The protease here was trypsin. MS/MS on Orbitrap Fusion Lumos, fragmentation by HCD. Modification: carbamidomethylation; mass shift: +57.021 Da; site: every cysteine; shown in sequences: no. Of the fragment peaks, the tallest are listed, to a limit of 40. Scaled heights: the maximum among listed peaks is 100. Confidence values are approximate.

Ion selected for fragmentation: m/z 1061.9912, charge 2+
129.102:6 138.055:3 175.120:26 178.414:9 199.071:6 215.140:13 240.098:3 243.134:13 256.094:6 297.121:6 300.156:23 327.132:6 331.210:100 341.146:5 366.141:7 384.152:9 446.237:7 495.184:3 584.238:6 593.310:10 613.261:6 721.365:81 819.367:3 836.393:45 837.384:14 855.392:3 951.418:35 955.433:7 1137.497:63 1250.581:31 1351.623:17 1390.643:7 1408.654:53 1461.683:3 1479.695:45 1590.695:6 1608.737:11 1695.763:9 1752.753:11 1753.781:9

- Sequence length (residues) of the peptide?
  Peptide length = 21 residues.

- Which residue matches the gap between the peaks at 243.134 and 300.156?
  Gap of 57.022 observed, consistent with residue mass 57.021 for glycine (G).

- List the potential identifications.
  LEGAGSEAGTLWDDGAFDGVR
Certainty: 99%

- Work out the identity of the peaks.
  175.120 is y1, 215.140 is a2, 243.134 is b2, 300.156 is b3, 331.210 is y3, 446.237 is y4, 593.310 is y5, 721.365 is y7, 819.367 is y8-NH3, 836.393 is y8, 855.392 is b10-H2O, 951.418 is y9, 1137.497 is y10, 1250.581 is y11, 1351.623 is y12, 1390.643 is y13-H2O, 1408.654 is y13, 1461.683 is y14-H2O, 1479.695 is y14, 1608.737 is y15, 1695.763 is y16